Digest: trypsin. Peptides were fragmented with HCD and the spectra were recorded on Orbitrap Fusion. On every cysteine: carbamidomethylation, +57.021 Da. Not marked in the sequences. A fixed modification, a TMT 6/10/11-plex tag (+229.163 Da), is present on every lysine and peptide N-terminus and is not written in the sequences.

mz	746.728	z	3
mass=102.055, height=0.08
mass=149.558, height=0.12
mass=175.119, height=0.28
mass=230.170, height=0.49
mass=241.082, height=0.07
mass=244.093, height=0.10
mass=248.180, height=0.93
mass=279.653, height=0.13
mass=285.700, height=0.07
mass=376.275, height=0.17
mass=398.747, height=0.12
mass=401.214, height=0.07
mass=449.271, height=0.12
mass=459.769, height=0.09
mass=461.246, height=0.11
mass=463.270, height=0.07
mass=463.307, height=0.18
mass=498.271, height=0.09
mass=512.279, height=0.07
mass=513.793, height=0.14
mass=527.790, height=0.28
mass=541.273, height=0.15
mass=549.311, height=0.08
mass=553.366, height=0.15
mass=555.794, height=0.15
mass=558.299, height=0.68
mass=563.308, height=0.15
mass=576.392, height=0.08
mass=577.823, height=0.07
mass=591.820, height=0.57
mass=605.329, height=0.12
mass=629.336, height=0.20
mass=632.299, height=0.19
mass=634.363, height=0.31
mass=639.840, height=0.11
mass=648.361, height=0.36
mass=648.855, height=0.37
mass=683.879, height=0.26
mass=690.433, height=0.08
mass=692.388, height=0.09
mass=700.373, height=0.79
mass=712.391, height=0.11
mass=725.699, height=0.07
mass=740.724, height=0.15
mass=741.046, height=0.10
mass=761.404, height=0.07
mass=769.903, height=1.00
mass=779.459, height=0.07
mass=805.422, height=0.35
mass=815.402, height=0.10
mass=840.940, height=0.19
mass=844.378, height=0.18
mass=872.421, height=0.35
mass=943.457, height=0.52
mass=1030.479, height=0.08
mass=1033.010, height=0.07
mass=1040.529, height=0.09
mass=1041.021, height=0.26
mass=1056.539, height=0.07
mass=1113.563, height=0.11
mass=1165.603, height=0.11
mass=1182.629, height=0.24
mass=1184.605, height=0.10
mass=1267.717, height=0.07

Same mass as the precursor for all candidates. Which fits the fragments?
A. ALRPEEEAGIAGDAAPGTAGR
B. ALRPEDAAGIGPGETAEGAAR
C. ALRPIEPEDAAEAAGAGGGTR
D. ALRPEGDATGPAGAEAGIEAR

Option A: ALRPEEEAGIAGDAAPGTAGR.

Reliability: very strong
Interpreted peaks: E immonium = 102.055; y1 = 175.119; cleaved tag = 230.170; internal-AGD = 244.093; y6^2 = 279.653; b3^2 = 285.700; b5^2 = 398.747; y5 = 461.246; b6^2 = 463.270; b7^2 = 527.790; y6-17 = 541.273; b3-17 = 553.366; y6 = 558.299; b8^2 = 563.308; b9^2 = 591.820; y7 = 629.336; b10^2 = 648.361; b11^2 = 683.879; y8 = 700.373; b12^2 = 712.391; precursor-18^3 = 740.724; precursor-17^3 = 741.046; b13^2 = 769.903; b5-17 = 779.459; b14^2 = 805.422; y9 = 815.402; b15^2 = 840.940; y10 = 872.421; y11 = 943.457; y12 = 1056.539; y13 = 1113.563; b9-17 = 1165.603; b9 = 1182.629; y14 = 1184.605